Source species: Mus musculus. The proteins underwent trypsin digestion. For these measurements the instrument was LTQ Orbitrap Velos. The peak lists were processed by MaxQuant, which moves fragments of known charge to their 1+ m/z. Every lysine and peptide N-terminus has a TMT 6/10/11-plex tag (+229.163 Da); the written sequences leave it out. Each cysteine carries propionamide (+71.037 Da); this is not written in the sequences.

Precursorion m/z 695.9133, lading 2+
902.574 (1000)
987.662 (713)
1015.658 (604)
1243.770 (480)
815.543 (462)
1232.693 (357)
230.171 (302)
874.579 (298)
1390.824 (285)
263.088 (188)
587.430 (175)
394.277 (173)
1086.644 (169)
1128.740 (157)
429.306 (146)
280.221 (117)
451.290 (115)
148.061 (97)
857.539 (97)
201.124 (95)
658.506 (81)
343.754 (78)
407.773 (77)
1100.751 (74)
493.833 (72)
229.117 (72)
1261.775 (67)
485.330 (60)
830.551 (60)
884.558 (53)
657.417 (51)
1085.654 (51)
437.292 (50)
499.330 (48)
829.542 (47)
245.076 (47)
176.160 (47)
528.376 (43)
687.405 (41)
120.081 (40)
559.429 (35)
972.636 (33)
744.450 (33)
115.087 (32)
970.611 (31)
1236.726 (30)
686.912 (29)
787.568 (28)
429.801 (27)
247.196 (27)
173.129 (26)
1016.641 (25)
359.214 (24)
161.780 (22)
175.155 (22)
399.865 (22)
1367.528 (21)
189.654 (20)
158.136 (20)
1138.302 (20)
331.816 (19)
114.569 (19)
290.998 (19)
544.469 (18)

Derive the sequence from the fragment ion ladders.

The precursor, m/z 695.9133 with charge state 2+, has neutral mass 1389.812 Da.

From the N-terminus, the b series, with one proton (1.007) as its origin:
b1 587.430: +586.423 = K(+229.16) with the terminal +229.16
b3 815.543: +228.113 = a gap, perhaps D + L/I, or E + V, or M + P
b4 902.574: +87.031 = S
b5 1015.658: +113.084 = L/I
b6 1128.740: +113.082 = L/I
b7 1243.770: +115.030 = D
What is left from the last b ion to MH+ less water: 129.04 = E

Sequence with mass gaps: K[228.113]SLLDE. L stands for leucine or isoleucine, which have the same mass.

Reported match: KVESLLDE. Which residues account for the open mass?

228.113: VE, 228.111 by calculation
The peptide's calculated mass is 1389.812 Da.

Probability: 0.98
Peaks accounted for:
y1: 148.061
int(SL-CO): 173.129
int(SL): 201.124
int(VE): 229.117
intact tag: 230.171
y2-H2O: 245.076
y2: 263.088
b5-H2O^2+: 499.330
a1: 559.429
b1: 587.430
a2: 658.506
precursor-H2O^2+: 686.912
precursor-NH3^2+: 687.405
b3: 815.543
a4: 874.579
b4-H2O: 884.558
b4: 902.574
a5: 987.662
b5: 1015.658
a6: 1100.751
b6: 1128.740
b7: 1243.770
precursor: 1390.824